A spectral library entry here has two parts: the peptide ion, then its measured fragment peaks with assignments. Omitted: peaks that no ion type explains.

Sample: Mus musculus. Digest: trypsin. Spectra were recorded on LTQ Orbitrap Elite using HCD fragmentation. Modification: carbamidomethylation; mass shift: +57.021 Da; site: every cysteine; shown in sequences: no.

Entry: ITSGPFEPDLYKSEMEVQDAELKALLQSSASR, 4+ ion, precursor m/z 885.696
1) 120.08:158 = immonium F
2) 136.08:127 = immonium Y
3) 175.12:247 = y1
4) 187.14:895 = a2
5) 197.13:280 = b2-H2O
6) 215.14:711 = b2
7) 242.11:103 = int. SGP
8) 245.13:147 = y2-NH3
9) 284.16:227 = b3-H2O
10) 326.17:100 = int. PDL
11) 341.18:96 = b4-H2O
12) 374.17:259 = int. PFE
13) 431.19:138 = int. GPFE
14) 490.23:118 = y5-NH3
15) 507.25:210 = y5
16) 530.81:146 = y10^2
17) 587.35:182 = y11^2
18) 635.31:307 = y6
19) 687.39:278 = y13^2
20) 748.39:321 = y7
21) 800.42:96 = y15-NH3^2
22) 808.93:187 = y15^2
23) 858.46:215 = y16^2
24) 861.48:353 = y8
25) 866.12:112 = y23^3
26) 881.43:91 = parent-NH3^4
27) 922.99:112 = y17^2
28) 923.49:152 = y17^2 iso1
29) 932.52:679 = y9
30) 936.81:1000 = y25^3
31) 979.82:154 = y26^3
32) 988.51:273 = y18^2
33) 1028.85:108 = y27^3
34) 1029.18:255 = y27^3 iso1
35) 1060.60:278 = y10
36) 1061.20:377 = y28^3
37) 1061.54:896 = y28^3 iso1
38) 1080.21:334 = y29^3
39) 1080.54:784 = y29^3 iso1
40) 1096.55:365 = y20^2
41) 1109.22:856 = y30^3
42) 1142.90:240 = y31^3
43) 1160.59:267 = y21^2
44) 1173.68:143 = y11
45) 1242.13:107 = y22^2
46) 1396.21:102 = y25-NH3^2
47) 1404.71:481 = y25^2
Confidence: high

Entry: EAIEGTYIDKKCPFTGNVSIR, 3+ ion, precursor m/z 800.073
1) 120.08:327 = immonium F
2) 136.08:400 = immonium Y
3) 173.09:378 = a2
4) 175.12:486 = y1
5) 183.08:143 = b2-H2O
6) 201.09:893 = b2
7) 296.16:232 = b3-H2O
8) 314.17:394 = b3
9) 645.37:212 = y6
10) 703.87:351 = y12^2
11) 704.38:360 = y12^2 iso1
12) 746.42:248 = y7
13) 761.39:161 = y13^2
14) 761.89:202 = y13^2 iso1
15) 794.07:251 = parent-H2O^3
16) 817.94:197 = y14^2
17) 818.44:223 = y14^2 iso1
18) 893.48:216 = y8
19) 899.46:241 = y15^2
20) 969.49:438 = y17-H2O^2
21) 978.50:711 = y17^2
22) 990.54:1000 = y9
23) 1034.01:262 = y18-H2O^2
24) 1043.03:518 = y18^2
25) 1099.55:233 = y19^2
26) 1150.57:564 = y10
27) 1278.66:319 = y11
Confidence: high

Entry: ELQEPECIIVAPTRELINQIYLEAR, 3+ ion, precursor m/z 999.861
1) 136.08:11 = immonium Y
2) 175.12:30 = y1
3) 199.11:21 = int. PT
4) 215.14:105 = a2
5) 225.12:79 = b2-H2O
6) 227.10:30 = int. EP
7) 230.11:30 = int. QE-CO
8) 240.10:30 = int. QE-H2O
9) 242.15:46 = int. LQ
10) 243.13:30 = b2
11) 246.16:69 = y2
12) 258.11:136 = int. QE
13) 353.18:192 = b3-H2O
14) 371.19:108 = b3
15) 387.13:59 = int. PEC
16) 482.22:41 = b4-H2O
17) 500.23:83 = b4
18) 651.35:33 = y5
19) 712.37:14 = int. PECIIV
20) 764.42:13 = y6
21) 858.47:134 = y14^2
22) 893.99:222 = y15^2
23) 943.53:181 = y16^2
24) 991.54:19 = y17-NH3^2
25) 1006.53:36 = y8
26) 1056.61:86 = y18^2
27) 1119.60:16 = y9
28) 1136.62:112 = y19^2
29) 1192.62:22 = y20-NH3^2
30) 1201.14:69 = y20^2
31) 1232.68:25 = y10
32) 1241.16:50 = y21-NH3^2
33) 1249.67:1000 = y21^2
34) 1305.20:27 = y22-H2O^2
35) 1305.69:53 = y22-NH3^2
36) 1314.19:201 = y22^2
37) 1369.70:33 = y23-NH3^2
38) 1378.22:58 = y23^2
39) 1379.70:17 = b12
Confidence: high